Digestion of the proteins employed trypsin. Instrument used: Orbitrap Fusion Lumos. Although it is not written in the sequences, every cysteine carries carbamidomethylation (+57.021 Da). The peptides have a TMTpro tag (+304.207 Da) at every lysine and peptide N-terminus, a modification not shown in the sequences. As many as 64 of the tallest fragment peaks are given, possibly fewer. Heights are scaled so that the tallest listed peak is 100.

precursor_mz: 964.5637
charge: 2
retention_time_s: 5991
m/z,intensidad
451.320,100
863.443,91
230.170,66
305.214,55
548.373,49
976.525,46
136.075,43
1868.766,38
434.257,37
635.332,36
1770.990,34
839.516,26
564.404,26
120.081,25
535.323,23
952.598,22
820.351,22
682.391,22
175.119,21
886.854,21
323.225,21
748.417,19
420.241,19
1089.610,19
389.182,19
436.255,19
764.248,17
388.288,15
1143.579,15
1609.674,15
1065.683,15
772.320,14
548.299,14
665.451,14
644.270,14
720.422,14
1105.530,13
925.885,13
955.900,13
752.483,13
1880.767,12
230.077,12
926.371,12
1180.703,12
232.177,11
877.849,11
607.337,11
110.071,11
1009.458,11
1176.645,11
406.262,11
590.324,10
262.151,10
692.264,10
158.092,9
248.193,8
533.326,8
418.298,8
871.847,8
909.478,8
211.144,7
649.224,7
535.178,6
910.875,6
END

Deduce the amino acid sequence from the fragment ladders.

Converting the precursor at m/z 964.5637 (2+) to neutral mass gives 1927.113 Da.

Take water plus a proton (19.018) as the start and read the y series from the C-terminus:
y1 451.320: +432.302 = K(+304.21)
y2 564.404: +113.084 = L/I
y3 665.451: +101.047 = T
y4 752.483: +87.032 = S
y5 839.516: +87.033 = S
y6 952.598: +113.082 = L/I
y7 1065.683: +113.085 = L/I
y8 1180.703: +115.020 = D
Intact peptide (MH+) less the final y ion: 747.42 = a stretch that the mass alone does not identify

Reading the b ions from the N-terminus, with a proton (1.007) as the start:
b1 434.257: +433.250 = E with the terminal +304.21
b2 548.299: +114.042 = N
b3 635.332: +87.033 = S
b4 748.417: +113.085 = L/I
b5 863.443: +115.026 = D
b6 976.525: +113.082 = L/I
b7 1089.610: +113.085 = L/I
b8 1176.645: +87.035 = S

ENSIDILSSTIK matches; calculated mass 1927.112 Da. Caveat: nothing in these steps tells L from I.

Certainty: 0.99
Ions assigned:
y1: 451.320
y2: 564.404
y3: 665.451
y4: 752.483
y5: 839.516
y6: 952.598
y7: 1065.683
y8: 1180.703
b1: 434.257
b2: 548.299
b3: 635.332
b4: 748.417
b5: 863.443
b6: 976.525
b7: 1089.610
b8: 1176.645
a1: 406.262
a3: 607.337
a4: 720.422
whole tag: 305.214